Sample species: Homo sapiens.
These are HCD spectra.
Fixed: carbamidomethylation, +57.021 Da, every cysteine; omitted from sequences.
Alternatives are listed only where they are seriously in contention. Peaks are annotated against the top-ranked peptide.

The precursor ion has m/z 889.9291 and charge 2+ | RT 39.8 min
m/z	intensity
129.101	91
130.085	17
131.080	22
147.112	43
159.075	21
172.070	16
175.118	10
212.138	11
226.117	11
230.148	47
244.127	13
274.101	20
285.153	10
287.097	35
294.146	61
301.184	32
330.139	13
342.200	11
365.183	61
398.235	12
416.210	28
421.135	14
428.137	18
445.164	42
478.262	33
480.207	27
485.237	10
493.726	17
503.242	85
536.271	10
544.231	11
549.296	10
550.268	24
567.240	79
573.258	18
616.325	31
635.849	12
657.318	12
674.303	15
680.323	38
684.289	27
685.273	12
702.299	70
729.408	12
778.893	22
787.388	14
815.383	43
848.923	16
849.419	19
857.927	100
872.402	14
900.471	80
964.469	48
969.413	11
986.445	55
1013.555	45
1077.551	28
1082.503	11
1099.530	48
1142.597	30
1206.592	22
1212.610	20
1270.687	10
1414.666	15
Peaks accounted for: 147.11 is y(1), 294.15 is y(2), 365.18 is y(3), 480.21 is y(4), 567.24 is y(5), 680.32 is y(6), 964.47 is y(9), 1077.55 is y(10), 1206.59 is y(11), 159.08 is b(2), 330.14 is b(4), 445.16 is b(5), 573.26 is b(6), 702.30 is b(7), 815.38 is b(8), 872.40 is b(9), 986.45 is b(10), 493.73 is b(10)++, 1099.53 is b(11), 550.27 is b(11)++, 1212.61 is b(12), 1414.67 is b(14), 129.10 is y(1)-H2O, 130.09 is y(1)-NH3, 230.15 is y(2)-CH4SO, 301.18 is y(3)-CH4SO, 416.21 is y(4)-CH4SO, 503.24 is y(5)-CH4SO, 616.33 is y(6)-CH4SO, 729.41 is y(7)-CH4SO, 900.47 is y(9)-CH4SO, 1013.56 is y(10)-CH4SO, 1142.60 is y(11)-CH4SO, 1270.69 is y(12)-CH4SO, 428.14 is b(5)-NH3, 684.29 is b(7)-H2O, 685.27 is b(7)-NH3, 969.41 is b(10)-NH3, 1082.50 is b(11)-NH3, 131.08 is a(2), 674.30 is a(7), 787.39 is a(8), 857.93 is parent-CH4SO++, 172.07 is internal-NG, 244.13 is internal-DK, 274.10 is internal-SDA, 285.15 is internal-IGN, 287.10 is internal-NGD, 398.24 is internal-IGNI, 421.14 is internal-SDAM[Oxidation]
Best hit: SANGDKEIGNIISDAM[Oxidation]K - 99%
Elemental formula: C72H123N21O29S | Calculated monoisotopic mass: 1777.8516 Da | Protein: 60 kDa heat shock protein, mitochondrial (HSPD1, P10809) | Residues: 175-191 | Protein's organism: Homo sapiens | Observed mass: 1777.844 Da